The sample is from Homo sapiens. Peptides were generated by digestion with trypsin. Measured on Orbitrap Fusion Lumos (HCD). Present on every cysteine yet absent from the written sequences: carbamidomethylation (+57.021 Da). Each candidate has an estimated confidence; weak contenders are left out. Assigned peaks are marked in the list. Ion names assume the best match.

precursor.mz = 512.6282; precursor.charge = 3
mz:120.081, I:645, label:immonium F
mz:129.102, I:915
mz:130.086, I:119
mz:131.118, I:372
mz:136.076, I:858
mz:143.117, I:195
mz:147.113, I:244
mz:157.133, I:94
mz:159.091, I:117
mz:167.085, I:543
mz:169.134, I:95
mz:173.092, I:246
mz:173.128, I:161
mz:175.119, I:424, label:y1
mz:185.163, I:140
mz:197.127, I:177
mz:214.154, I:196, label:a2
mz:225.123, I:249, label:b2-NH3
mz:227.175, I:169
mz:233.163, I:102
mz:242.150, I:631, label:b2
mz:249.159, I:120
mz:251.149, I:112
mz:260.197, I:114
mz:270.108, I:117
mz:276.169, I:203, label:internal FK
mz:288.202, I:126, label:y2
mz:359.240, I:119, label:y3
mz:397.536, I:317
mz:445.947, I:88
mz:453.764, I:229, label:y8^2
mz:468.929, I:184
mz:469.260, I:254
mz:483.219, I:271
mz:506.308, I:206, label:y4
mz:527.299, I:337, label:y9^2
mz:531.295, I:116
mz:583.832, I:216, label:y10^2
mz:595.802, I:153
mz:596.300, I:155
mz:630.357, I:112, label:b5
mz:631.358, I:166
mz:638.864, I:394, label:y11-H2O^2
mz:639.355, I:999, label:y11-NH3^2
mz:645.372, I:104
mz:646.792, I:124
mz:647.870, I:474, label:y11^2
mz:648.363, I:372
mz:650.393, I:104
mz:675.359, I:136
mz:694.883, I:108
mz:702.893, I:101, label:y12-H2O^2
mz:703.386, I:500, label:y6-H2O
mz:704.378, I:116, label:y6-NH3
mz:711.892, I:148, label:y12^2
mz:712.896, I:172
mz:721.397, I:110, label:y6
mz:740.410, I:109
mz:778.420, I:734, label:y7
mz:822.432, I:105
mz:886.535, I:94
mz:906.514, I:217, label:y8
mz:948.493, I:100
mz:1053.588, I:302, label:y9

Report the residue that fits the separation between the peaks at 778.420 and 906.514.
For a gap of 128.094, the match is lysine (K), with residue mass 128.095.

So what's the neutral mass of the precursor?
Applying (m/z − 1.00728) × 3 yields 1534.863 Da.

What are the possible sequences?
1. LQQLFKGSQFAIR [very high]

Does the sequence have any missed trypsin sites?
Number missed: 1, directly after K6.